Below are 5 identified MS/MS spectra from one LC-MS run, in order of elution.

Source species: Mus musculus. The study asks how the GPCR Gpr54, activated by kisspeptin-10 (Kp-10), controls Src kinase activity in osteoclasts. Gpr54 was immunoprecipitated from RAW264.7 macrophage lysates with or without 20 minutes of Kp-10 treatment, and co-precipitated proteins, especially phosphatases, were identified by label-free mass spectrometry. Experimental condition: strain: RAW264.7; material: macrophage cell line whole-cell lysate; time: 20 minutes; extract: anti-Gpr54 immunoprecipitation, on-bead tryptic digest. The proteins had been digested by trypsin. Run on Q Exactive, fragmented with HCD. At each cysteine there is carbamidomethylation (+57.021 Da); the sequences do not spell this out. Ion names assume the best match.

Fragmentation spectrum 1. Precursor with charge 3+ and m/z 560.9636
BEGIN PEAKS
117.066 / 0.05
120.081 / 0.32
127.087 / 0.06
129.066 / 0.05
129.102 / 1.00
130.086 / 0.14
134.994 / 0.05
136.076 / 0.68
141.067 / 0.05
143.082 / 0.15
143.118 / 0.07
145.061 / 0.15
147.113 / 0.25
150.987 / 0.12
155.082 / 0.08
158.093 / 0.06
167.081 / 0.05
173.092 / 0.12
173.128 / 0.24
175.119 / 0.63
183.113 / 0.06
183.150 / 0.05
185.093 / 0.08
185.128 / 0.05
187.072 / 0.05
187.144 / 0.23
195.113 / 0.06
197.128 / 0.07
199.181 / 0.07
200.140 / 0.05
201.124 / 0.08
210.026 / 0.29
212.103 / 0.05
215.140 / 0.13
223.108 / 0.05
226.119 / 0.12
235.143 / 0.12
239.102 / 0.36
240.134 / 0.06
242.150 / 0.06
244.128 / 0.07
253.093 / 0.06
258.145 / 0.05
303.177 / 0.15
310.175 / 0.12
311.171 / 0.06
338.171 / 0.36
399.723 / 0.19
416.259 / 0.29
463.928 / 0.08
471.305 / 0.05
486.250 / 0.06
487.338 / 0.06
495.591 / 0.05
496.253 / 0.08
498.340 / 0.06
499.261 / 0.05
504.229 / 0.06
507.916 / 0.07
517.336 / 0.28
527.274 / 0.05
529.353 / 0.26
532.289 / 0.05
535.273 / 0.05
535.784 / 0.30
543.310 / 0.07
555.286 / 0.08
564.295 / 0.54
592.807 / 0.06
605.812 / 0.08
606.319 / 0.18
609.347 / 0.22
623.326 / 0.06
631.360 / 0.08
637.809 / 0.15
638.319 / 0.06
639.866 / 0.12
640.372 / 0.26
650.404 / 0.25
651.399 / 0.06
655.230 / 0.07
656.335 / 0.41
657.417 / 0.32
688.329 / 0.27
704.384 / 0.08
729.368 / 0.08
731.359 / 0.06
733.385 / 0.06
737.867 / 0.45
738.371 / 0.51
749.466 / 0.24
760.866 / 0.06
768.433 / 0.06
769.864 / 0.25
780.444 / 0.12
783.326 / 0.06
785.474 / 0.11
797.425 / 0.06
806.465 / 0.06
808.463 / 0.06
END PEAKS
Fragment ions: 175.119 [y1] | 303.177 [y2] | 416.259 [y3] | 529.353 [y4] | 657.417 [y5] | 785.474 [y6] | 639.866 [y10^2] | 704.384 [y11^2] | 797.425 [y13^2] | 145.061 [b2] | 655.230 [b6] | 783.326 [b7] | 158.093 [y1-NH3] | 640.372 [y5-NH3] | 768.433 [y6-NH3] | 631.360 [y10-NH3^2] | 504.229 [b9-NH3^2] | 117.066 [a2] | 555.286 [precursor-NH3^3]
Assignment: SGEEHDKLQQLLQR
Match confidence: high
Alternatives: none found

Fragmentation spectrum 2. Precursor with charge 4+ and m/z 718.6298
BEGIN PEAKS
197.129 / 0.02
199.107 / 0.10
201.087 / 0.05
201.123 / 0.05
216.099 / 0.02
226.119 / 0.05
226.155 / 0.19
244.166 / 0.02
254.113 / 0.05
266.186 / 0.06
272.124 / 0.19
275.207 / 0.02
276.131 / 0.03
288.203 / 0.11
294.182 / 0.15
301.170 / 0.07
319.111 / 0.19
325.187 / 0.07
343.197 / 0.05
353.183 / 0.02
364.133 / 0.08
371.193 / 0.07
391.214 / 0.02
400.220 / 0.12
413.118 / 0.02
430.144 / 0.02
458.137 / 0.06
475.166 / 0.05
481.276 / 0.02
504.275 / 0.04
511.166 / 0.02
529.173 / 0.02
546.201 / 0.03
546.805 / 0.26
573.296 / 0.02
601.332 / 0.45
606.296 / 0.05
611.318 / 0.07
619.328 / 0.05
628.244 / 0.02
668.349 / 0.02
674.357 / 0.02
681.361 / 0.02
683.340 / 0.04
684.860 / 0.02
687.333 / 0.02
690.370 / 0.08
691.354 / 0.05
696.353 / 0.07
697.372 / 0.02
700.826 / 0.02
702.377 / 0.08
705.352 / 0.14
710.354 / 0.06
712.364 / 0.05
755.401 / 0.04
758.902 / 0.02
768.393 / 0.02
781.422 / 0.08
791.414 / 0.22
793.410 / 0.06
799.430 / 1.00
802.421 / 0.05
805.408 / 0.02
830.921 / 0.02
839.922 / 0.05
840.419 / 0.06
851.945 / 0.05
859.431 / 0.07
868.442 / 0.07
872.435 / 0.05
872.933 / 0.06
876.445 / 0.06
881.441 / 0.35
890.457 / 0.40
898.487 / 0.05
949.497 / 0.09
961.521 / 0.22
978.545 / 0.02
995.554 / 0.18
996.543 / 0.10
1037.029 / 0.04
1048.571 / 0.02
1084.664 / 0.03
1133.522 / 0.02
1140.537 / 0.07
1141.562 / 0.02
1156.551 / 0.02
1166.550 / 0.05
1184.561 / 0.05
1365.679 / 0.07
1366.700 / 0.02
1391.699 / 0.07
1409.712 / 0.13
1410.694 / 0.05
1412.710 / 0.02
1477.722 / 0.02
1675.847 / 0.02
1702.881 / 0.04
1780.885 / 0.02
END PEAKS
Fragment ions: 288.203 [y2] | 504.275 [y4] | 601.332 [y5] | 301.170 [y5^2] | 702.377 [y6] | 799.430 [y7] | 400.220 [y7^2] | 995.554 [y9] | 546.805 [y10^2] | 201.087 [b2] | 272.124 [b3] | 371.193 [b4] | 839.922 [b17^2] | 890.457 [b18^2] | 1037.029 [b21^2] | 781.422 [y7-H2O] | 391.214 [y7-H2O^2] | 254.113 [b3-H2O] | 353.183 [b4-H2O] | 830.921 [b17-H2O^2] | 881.441 [b18-H2O^2] | 343.197 [a4] | 197.129 [internal VP] | 199.107 [internal TP] | 226.155 [internal PK] | 294.182 [internal PPV] | 481.276 [internal PKPSA] | 840.419 [b17^2 isotope]
Assignment: EAAVPKPSAPSRVEDSGTPPVPTPSEIR
Match confidence: fairly high
Alternatives: none found

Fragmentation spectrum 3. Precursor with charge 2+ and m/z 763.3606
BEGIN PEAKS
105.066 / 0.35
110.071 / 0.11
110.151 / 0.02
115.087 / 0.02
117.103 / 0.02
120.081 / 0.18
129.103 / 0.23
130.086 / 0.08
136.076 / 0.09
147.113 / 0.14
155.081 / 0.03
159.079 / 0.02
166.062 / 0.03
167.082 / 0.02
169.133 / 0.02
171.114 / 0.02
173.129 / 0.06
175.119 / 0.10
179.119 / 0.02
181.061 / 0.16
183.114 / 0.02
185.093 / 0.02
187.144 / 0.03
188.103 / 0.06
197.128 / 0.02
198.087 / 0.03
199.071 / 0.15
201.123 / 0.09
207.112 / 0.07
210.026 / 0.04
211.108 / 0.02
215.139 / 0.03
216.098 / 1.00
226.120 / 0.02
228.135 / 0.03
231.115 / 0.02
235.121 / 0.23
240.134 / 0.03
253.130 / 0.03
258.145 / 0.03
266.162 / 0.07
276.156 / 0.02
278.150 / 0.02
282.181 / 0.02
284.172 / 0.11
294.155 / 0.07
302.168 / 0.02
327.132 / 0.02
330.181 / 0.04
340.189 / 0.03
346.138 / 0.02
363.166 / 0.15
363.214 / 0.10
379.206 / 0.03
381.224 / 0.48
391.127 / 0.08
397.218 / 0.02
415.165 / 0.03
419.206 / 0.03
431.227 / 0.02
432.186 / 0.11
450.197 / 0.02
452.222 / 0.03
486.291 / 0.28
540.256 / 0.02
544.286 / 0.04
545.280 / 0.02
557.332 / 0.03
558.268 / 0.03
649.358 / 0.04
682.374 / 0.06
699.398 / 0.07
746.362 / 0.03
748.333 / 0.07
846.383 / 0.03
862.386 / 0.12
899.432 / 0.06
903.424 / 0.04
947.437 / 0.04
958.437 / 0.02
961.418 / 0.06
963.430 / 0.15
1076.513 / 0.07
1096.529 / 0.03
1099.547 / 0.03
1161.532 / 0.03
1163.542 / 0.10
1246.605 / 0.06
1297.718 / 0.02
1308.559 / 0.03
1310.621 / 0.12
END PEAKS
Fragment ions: 147.113 [y1] | 284.172 [y2] | 381.224 [y3] | 544.286 [y4] | 748.333 [y6] | 862.386 [y7] | 963.430 [y8] | 1076.513 [y9] | 1163.542 [y10] | 1310.621 [y11] | 216.098 [b2] | 363.166 [b3] | 450.197 [b4] | 129.103 [y1-H2O] | 130.086 [y1-NH3] | 266.162 [y2-H2O] | 363.214 [y3-H2O] | 899.432 [y8-CH4SO] | 1099.547 [y10-CH4SO] | 198.087 [b2-H2O] | 199.071 [b2-NH3] | 346.138 [b3-NH3] | 432.186 [b4-H2O] | 545.280 [b5-H2O] | 188.103 [a2] | 173.129 [internal SL-CO] | 183.114 [internal SL-H2O] | 187.144 [internal LT-CO] | 197.128 [internal LT-H2O] | 201.123 [internal SL] | 215.139 [internal LT] | 302.168 [internal SLT] | 110.071 [Imm-H] | 120.081 [Imm-F] | 136.076 [Imm-Y]
Assignment: SQFSLTNGM(ox)YPHK
Match confidence: high
Alternatives: none found

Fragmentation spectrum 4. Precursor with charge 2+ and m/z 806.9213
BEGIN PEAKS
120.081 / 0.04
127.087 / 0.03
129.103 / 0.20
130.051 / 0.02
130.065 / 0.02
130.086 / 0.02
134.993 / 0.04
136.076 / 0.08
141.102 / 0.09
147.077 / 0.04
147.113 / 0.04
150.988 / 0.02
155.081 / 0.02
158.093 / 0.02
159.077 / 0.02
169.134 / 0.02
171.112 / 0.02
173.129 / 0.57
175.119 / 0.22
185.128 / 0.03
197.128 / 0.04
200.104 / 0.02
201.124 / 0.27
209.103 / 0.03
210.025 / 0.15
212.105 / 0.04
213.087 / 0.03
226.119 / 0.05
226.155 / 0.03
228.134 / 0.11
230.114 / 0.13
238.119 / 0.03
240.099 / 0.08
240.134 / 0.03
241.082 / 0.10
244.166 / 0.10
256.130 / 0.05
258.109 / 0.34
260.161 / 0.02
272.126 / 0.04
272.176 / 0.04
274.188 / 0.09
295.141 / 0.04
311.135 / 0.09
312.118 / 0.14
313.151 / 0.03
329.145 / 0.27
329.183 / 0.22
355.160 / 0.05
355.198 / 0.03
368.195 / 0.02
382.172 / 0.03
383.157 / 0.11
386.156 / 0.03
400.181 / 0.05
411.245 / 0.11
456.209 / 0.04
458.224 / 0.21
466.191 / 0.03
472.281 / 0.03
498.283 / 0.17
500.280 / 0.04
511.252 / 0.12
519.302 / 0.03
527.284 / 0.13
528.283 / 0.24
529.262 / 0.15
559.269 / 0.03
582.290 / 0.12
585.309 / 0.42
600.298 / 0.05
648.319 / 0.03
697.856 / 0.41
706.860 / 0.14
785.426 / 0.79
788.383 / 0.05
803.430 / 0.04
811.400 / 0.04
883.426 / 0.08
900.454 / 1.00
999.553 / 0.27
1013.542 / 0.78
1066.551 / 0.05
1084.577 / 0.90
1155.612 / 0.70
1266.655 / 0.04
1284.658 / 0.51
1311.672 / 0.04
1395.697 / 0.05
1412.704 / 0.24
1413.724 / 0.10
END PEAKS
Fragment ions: 175.119 [y1] | 274.188 [y2] | 411.245 [y3] | 498.283 [y4] | 585.309 [y5] | 785.426 [y7] | 900.454 [y8] | 1013.542 [y9] | 1084.577 [y10] | 1155.612 [y11] | 1284.658 [y12] | 1412.704 [y13] | 706.860 [y13^2] | 201.124 [b2] | 329.183 [b3] | 458.224 [b4] | 529.262 [b5] | 600.298 [b6] | 158.093 [y1-NH3] | 883.426 [y8-NH3] | 1066.551 [y10-H2O] | 1266.655 [y12-H2O] | 1395.697 [y13-NH3] | 697.856 [y13-H2O^2] | 511.252 [b5-H2O] | 582.290 [b6-H2O] | 173.129 [a2] | 185.128 [internal AL] | 228.134 [internal VQ] | 230.114 [internal QE-CO] | 240.099 [internal QE-H2O] | 258.109 [internal QE] | 272.126 [internal EAA] | 311.135 [internal QEA-H2O] | 329.145 [internal QEA] | 400.181 [internal QEAA]
Assignment: TVQEAALDSISSHVR
Match confidence: high
Alternatives: none found

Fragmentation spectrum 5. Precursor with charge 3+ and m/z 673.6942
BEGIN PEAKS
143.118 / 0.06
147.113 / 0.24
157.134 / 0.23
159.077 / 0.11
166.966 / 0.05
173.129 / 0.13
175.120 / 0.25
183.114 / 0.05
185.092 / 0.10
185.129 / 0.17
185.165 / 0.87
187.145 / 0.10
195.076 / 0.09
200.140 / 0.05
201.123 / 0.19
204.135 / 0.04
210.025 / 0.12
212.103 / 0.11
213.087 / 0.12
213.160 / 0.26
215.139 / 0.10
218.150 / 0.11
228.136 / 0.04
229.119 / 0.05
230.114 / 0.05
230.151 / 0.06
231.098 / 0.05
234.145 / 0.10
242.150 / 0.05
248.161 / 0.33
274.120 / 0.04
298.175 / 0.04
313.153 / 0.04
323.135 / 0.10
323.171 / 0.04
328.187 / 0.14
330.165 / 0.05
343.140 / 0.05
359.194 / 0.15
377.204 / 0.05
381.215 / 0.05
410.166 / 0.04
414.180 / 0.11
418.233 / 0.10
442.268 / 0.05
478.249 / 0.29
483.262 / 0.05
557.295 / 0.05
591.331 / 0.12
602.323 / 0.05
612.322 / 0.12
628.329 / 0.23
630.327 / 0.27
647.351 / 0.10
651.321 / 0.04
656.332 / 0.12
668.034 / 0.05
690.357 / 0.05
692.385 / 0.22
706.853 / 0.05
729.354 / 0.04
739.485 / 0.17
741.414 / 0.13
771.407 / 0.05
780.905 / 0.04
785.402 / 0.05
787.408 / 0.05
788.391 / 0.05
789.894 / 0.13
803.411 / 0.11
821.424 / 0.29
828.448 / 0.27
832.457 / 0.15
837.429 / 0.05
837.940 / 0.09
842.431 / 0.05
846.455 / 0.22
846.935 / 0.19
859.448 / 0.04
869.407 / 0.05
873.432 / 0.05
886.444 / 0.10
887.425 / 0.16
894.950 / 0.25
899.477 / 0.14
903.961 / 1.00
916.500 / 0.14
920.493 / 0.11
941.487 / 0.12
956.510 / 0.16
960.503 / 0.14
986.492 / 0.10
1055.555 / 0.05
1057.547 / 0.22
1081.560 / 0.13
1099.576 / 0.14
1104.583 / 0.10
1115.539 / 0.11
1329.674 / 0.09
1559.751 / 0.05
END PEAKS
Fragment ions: 147.113 [y1] | 248.161 [y2] | 377.204 [y3] | 478.249 [y4] | 591.331 [y5] | 692.385 [y6] | 821.424 [y7] | 920.493 [y8] | 789.894 [y14^2] | 846.455 [y15^2] | 903.961 [y16^2] | 960.503 [y17^2] | 213.160 [b2] | 328.187 [b3] | 941.487 [b8] | 1099.576 [b10] | 771.407 [b14^2] | 886.444 [b16^2] | 230.151 [y2-H2O] | 359.194 [y3-H2O] | 803.411 [y7-H2O] | 780.905 [y14-H2O^2] | 837.429 [y15-H2O^2] | 837.940 [y15-NH3^2] | 894.950 [y16-H2O^2] | 1081.560 [b10-H2O] | 185.165 [a2] | 159.077 [internal GT] | 173.129 [internal TV-CO] | 183.114 [internal TV-H2O] | 187.145 [internal LT-CO] | 201.123 [internal TV] | 213.087 [internal ET-H2O] | 215.139 [internal LT] | 229.119 [internal ID] | 231.098 [internal ET] | 330.165 [internal DLT]
Assignment: VIDLTRNEGTVETLTETK
Match confidence: high
Alternatives: none found